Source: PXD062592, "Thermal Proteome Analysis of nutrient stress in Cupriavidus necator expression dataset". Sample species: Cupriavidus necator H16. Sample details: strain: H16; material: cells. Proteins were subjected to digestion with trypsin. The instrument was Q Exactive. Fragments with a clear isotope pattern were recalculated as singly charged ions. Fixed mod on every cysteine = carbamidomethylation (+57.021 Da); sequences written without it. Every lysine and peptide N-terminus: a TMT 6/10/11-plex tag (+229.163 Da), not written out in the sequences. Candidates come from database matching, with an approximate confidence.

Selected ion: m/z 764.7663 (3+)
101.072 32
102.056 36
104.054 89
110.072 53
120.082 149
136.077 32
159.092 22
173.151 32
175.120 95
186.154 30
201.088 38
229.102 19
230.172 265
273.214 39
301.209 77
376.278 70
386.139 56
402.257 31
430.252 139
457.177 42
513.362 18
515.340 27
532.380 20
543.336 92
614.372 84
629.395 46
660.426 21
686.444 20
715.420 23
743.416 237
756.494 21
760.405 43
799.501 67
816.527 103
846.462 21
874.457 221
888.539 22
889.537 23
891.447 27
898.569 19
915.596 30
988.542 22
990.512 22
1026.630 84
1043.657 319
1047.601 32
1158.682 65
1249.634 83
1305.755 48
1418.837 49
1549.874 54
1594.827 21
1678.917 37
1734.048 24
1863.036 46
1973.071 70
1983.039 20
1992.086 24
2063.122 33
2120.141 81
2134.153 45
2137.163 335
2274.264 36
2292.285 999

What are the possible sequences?
AELAEMLFDQVGLNKR (near certain, 99%)

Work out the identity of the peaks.
101.07 is imm Q, 102.06 is imm E, 104.05 is imm M, 120.08 is imm F, 175.12 is y1, 201.09 is int AE, 230.17 is tag ion, 273.21 is a1, 301.21 is b1, 402.26 is a2, 430.25 is b2, 515.34 is a3, 532.38 is y2, 543.34 is b3, 614.37 is b4, 629.40 is y3-NH3, 715.42 is a5, 743.42 is b5, 799.50 is y5-NH3, 816.53 is y5, 846.46 is a6, 874.46 is b6, 898.57 is y6-NH3, 915.60 is y6, 1026.63 is y7-NH3, 1043.66 is y7, 1158.68 is y8, 1249.63 is b9, 1305.76 is y9, 1418.84 is y10, 1549.87 is y11, 1678.92 is y12, 1863.04 is y14, 1992.09 is y15, 2292.29 is parent

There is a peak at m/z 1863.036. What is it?
For m/z 1863.036, the assignment is y14: the last 14 residues (LAEMLFDQVGLNKR), charge 1+.

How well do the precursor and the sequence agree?
Taking 764.7644 as the calculated m/z, the error equals +2.5 ppm.